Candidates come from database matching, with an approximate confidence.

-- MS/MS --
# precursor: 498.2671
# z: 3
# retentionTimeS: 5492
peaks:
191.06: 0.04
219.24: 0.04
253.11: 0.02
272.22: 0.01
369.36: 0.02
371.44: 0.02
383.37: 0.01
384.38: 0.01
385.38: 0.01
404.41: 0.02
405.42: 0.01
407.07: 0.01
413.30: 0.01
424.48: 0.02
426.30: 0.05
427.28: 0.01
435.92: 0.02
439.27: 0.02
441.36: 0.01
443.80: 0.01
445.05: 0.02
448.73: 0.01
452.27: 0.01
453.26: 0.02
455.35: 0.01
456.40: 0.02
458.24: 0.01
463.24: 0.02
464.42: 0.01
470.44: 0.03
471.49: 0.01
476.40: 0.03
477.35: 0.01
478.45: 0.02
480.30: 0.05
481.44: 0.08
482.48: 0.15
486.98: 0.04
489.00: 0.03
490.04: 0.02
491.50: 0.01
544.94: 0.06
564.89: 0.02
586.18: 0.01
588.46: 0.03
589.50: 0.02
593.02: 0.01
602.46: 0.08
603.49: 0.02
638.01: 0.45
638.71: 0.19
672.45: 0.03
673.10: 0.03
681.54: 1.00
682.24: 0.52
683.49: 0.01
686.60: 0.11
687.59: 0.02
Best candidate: MSADAMLK[+57.0215]ALLGSK
Assignment confidence: possible
Could also be: MSADAM[+57.0215]LKALLGSK (unlikely)
Precursor neutral mass: 1491.779 Da
Peak labels, assuming the first:
y13 2+	681.54
y12 2+	638.01
y10 2+	544.94
b2	219.24
y6	588.46
b9 2+	489.00
b5	476.40
b8 2+	453.26

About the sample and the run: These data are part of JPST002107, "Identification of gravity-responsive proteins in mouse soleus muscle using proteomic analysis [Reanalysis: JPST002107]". Species of origin: Mus musculus. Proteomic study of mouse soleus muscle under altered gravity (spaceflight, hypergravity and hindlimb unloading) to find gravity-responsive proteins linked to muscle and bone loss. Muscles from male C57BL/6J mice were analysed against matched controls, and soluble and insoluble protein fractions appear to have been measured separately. The sample was digested using trypsin. Note that the instrument was LTQ Orbitrap Elite. MS2 resolution: low (0.5 m/z tolerance).